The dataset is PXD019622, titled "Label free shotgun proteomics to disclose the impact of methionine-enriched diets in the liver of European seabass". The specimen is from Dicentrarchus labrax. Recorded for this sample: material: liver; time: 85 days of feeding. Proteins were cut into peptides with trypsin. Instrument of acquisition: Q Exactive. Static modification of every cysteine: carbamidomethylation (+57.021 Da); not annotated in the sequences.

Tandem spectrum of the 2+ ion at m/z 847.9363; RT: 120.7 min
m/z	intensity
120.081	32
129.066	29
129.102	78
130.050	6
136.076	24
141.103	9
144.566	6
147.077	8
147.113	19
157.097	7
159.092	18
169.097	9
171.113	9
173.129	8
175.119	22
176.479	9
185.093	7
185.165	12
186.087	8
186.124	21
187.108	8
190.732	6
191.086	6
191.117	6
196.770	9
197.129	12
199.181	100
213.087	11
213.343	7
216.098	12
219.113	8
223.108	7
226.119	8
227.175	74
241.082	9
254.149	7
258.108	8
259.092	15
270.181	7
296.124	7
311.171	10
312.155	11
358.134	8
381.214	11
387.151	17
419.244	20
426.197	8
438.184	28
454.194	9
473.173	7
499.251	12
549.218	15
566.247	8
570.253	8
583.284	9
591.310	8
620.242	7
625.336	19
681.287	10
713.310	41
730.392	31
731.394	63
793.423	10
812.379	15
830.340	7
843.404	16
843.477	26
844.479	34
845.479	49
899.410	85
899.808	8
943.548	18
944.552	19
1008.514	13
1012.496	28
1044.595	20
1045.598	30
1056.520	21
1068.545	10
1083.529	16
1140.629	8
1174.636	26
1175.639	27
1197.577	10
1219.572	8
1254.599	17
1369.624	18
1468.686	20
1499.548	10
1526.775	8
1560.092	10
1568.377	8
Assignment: LIVDGNAISVFQCMK
ID confidence: 99%
Modified residues: only the fixed ones | Formula: C74H123N19O22S2 | Monoisotopic mass: 1693.8531 Da | Precursor mass error: +2.9 ppm | Intensity explained: 38% | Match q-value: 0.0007 | Protein: Glyceraldehyde-3-phosphate dehydrogenase (gapdhs, A0A8C4DAI2) | Residues: 106-120 | Order taken from the database: C13-M14
Annotated peaks:
  199.181 a2
  899.410 y7
  129.102 y1-H2O
  227.175 b2
  713.310 y5
  120.081 immonium F
  1012.496 y8
  438.184 y3
  1468.686 y13
  147.113 y1
  1369.624 y12
  1254.599 y11
  1083.529 y9
  549.218 y4-NH3
  812.379 y6
  1197.577 y10
  566.247 y4
  358.134 internal-DGNA